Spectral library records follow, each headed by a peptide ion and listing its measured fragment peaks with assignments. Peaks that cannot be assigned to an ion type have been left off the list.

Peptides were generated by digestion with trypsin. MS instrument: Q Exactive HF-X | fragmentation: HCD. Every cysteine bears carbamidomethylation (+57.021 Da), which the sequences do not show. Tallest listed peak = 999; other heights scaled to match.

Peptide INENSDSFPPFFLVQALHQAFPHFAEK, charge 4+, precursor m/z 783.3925
228.134 138 b2
244.091 112 NE internal
347.194 104 y3
357.174 92 b3
494.260 120 y4
505.280 123 PFFL internal
606.298 111 y10^2
709.720 129 y18^3
728.372 508 y6
742.063 999 y19^3
753.872 115 y13-NH3^2
811.924 240 y14^2
868.460 176 y15^2
890.347 157 b8-NH3
907.368 220 b8
941.988 266 y16^2
946.488 177 y8
1057.503 111 y9-NH3
1064.057 526 y18^2
1074.533 223 y9
1112.594 698 y19^2
1395.698 120 y12
Confidence: firm

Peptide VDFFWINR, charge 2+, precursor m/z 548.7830
86.097 992 immonium L/I
87.056 39 immonium N
88.040 36 immonium D
120.081 999 immonium F
159.092 82 immonium W
175.119 212 y1
187.108 108 a2
215.102 155 b2
235.107 45 DF-CO internal
263.103 44 DF internal
267.150 104 FF-CO internal
272.136 31 y2-NH3
289.160 67 y2
295.143 31 FF internal
362.171 59 b3
402.245 98 y3
588.327 323 y4
735.393 201 y5
882.461 137 y6
997.484 107 y7
Confidence: firm

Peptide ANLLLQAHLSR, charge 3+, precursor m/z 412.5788
86.097 999 immonium L/I
101.071 114 immonium Q
110.071 122 immonium H
158.092 72 a2
169.060 168 b2-NH3
175.118 141 y1
186.087 332 b2
256.649 76 y4^2
262.150 86 y2
292.169 82 y5^2
347.190 119 y6-H2O^2
347.686 152 y6-NH3^2
356.197 72 y6^2
375.233 97 y3
469.281 92 y8^2
583.329 322 y5
694.354 62 y6-NH3
711.389 206 y6
824.473 115 y7
Confidence: firm

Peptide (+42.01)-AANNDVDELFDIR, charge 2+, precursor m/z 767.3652
120.081 480 immonium F
175.119 295 y1
185.092 172 b2
186.088 253 AN internal
229.093 110 NN internal
230.077 86 ND internal
288.203 999 y2
344.117 152 NND internal
403.228 185 y3
415.154 204 ANND internal
528.205 91 b5
550.298 186 y4
663.383 241 y5
792.422 238 y6
907.451 577 y7
1006.514 236 y8
1121.536 212 y9
1235.576 189 y10
Confidence: firm

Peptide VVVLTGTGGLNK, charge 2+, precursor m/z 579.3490
84.081 91 immonium K-NH3
86.097 604 immonium L/I
129.102 196 y1-H2O
130.087 55 y1-NH3
143.118 40 GL-CO internal
147.113 119 y1
171.113 40 GL internal
171.149 847 a2
185.164 199 VL-CO internal
199.144 999 b2
213.160 126 VL internal
215.139 85 LT internal
228.134 53 LN internal
261.155 123 y2
298.212 319 b3
314.209 40 VLT internal
421.741 35 y9-H2O^2
431.261 43 y4
471.276 67 y10-H2O^2
488.285 75 y5
589.332 60 y6
646.351 276 y7
729.386 68 y8-H2O
747.399 480 y8
842.481 34 y9-H2O
860.485 323 y9
959.552 364 y10
Confidence: firm

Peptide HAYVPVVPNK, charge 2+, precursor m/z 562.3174
84.081 317 immonium K-NH3
87.056 129 immonium N
110.071 749 immonium H
129.102 567 y1-H2O
130.086 204 y1-NH3
136.075 263 immonium Y
147.113 451 y1
181.108 285 a2
209.103 626 b2
261.155 180 y2
296.196 221 VPV internal
341.182 126 y3-NH3
354.154 118 b3-H2O
358.208 999 y3
372.164 267 b3
471.234 393 b4
653.392 122 y6
667.348 284 b6
766.420 189 b7
915.520 109 y8
Confidence: firm